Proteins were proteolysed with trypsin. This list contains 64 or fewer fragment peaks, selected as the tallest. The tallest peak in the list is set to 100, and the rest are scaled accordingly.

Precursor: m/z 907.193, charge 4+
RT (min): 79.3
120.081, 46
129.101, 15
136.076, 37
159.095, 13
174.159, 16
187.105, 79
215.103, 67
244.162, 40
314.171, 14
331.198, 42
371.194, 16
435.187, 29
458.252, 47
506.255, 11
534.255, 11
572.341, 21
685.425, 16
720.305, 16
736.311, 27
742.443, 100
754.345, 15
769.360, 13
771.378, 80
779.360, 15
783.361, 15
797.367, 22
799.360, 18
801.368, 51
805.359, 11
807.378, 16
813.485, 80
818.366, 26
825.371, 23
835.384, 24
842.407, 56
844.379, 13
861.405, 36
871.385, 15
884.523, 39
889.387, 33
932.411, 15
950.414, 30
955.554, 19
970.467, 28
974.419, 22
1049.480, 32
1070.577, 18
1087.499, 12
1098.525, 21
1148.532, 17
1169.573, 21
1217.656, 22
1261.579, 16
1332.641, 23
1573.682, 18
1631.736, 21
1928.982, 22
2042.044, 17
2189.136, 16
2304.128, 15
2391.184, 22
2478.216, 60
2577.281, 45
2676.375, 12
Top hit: DVVGYTEDAVVSSDFLGDTHSTIFDAAAGIQLSPK
Estimated confidence: 0.99
Other contenders: none in contention
Modified residues: none
Elemental formula: C160H245N39O57
Theoretical neutral mass: 3624.7472 Da
Matched intensity: 55%
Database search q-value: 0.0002
Measured neutral mass: 3624.743 Da
Peak identities: 120.081 (immonium F) | 129.101 (y1-H2O) | 136.076 (immonium Y) | 187.105 (a2) | 215.103 (b2) | 244.162 (y2) | 314.171 (b3) | 331.198 (y3) | 371.194 (b4) | 534.255 (b5) | 572.341 (y5) | 685.425 (y6) | 742.443 (y7) | 813.485 (y8) | 884.523 (y9) | 932.411 (b9-H2O) | 950.414 (b9) | 955.554 (y10) | 1049.480 (b10) | 1070.577 (y11) | 1148.532 (b11) | 1217.656 (y12) | 1928.982 (y19) | 2042.044 (y20) | 2189.136 (y21) | 2304.128 (y22) | 2391.184 (y23) | 2478.216 (y24) | 2577.281 (y25) | 2676.375 (y26)